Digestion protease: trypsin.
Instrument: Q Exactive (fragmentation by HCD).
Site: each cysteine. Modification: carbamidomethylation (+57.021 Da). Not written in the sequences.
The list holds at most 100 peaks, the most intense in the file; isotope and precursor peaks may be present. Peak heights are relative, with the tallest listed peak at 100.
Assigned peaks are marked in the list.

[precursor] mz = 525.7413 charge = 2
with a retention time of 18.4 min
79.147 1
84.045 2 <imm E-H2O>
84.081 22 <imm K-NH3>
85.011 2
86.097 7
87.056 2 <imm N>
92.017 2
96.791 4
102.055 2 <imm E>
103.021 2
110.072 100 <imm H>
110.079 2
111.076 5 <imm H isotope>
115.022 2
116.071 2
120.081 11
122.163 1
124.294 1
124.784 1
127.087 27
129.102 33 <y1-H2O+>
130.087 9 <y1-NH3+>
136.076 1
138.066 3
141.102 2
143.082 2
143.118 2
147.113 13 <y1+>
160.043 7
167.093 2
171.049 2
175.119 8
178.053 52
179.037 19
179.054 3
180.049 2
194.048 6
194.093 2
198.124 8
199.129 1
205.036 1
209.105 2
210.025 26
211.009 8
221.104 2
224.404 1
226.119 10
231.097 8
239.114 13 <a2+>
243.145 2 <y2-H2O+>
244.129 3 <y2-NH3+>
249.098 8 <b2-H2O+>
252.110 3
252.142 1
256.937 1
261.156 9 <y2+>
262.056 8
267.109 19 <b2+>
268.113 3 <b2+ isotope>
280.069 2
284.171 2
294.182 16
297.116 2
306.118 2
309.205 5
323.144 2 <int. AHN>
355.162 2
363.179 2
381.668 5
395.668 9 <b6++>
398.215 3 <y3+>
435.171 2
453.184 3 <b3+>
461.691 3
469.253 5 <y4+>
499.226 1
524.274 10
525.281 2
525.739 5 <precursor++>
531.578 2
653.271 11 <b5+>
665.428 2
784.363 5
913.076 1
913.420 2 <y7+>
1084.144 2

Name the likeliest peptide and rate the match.
#1 HEWEAHNK (prob. 0.99)